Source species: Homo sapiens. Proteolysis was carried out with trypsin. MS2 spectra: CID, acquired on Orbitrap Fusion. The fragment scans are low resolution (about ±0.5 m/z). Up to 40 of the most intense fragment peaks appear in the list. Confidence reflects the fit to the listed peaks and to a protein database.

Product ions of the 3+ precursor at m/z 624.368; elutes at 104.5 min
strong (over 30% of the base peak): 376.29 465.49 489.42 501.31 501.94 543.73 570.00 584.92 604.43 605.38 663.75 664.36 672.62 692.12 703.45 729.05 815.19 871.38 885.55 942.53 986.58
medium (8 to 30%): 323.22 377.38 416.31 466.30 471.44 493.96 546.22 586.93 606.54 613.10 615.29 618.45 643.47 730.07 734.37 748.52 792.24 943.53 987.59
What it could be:
1) LEGDLK(tmt)GPEVDIK(tmt), firm
Elemental formula: C78[13C]8H145N17[15N]2O26; Calculated mass: 1870.0817 Da; Intensity explained: 63%; Bond coverage: 10 of 12; Protein: Neuroblast differentiation-associated protein AHNAK (AHNAK, Q09666); Position in protein: 3568-3580; Observed mass: 1870.082 Da
Marked peaks: 376.29 (y1), 377.38 (y1 iso1), 465.49 (y6(2+)), 489.42 (y2), 493.96 (y7(2+)), 543.73 (y11(3+)), 584.92 (b9(2+)), 586.93 (y12(3+)), 604.43 (y3), 605.38 (y3 iso1), 618.45 (prec-H2O(3+)), 672.62 (y8(2+)), 692.12 (b11(2+)), 703.45 (y4), 729.05 (y9(2+)), 748.52 (b12(2+)), 815.19 (y11(2+)), 885.55 (b6), 942.53 (b7), 943.53 (b7 iso1), 986.58 (y7), 987.59 (y7 iso1)